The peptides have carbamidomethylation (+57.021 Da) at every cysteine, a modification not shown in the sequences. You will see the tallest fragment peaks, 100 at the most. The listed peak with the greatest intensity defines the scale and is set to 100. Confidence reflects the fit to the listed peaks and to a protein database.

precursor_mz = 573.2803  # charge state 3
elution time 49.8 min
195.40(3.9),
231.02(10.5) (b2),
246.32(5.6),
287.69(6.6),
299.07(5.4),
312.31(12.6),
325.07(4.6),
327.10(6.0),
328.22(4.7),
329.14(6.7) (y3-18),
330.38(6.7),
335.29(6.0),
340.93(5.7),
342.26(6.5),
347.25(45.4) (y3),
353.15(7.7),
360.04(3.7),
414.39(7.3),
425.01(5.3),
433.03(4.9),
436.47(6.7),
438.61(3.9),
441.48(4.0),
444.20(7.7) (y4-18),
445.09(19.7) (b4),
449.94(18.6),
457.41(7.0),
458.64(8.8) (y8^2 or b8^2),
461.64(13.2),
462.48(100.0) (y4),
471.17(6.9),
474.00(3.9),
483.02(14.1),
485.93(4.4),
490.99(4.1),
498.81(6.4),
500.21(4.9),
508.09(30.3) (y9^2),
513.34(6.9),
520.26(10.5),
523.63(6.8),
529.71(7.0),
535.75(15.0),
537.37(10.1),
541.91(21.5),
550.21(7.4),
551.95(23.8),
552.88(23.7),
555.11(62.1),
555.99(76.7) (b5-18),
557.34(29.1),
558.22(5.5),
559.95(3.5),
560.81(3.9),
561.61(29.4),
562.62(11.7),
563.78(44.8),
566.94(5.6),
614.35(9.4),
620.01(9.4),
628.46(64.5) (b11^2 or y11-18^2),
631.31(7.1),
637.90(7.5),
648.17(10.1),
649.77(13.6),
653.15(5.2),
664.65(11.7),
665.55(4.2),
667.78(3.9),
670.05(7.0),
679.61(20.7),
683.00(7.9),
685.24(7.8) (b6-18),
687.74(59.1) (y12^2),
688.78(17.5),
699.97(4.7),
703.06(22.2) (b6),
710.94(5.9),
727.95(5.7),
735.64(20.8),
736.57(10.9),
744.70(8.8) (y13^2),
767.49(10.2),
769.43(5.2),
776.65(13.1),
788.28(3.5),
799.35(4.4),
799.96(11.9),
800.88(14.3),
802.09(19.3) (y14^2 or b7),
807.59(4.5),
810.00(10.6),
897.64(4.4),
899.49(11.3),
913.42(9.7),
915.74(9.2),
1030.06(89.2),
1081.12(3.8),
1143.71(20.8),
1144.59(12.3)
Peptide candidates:
#1 DDITEEVNNLLDTAR (99%)
Calculated mass: 1716.8166 Da
Precursor error: +1.4 ppm
Backbone bonds with an ion: 6 of 14
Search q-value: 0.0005
From protein: Gas vesicle protein (C8U37_109117, A0A2T5IKJ0)
Organism: Trichococcus patagoniensis
Observed mass: 1716.819 Da
Residues whose order the peaks leave open: V7-L11, T13-R15

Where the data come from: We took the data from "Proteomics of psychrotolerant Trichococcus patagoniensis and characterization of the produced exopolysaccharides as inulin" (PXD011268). The sample originates from Trichococcus patagoniensis. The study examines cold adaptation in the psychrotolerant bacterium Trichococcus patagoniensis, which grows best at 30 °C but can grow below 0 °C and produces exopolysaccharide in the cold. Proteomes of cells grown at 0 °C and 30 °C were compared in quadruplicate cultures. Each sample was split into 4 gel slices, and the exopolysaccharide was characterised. The protease here was trypsin. The peptide ions were fragmented by CID; the mass spectrometer was LTQ Orbitrap. MS2 resolution: low (0.5 m/z tolerance).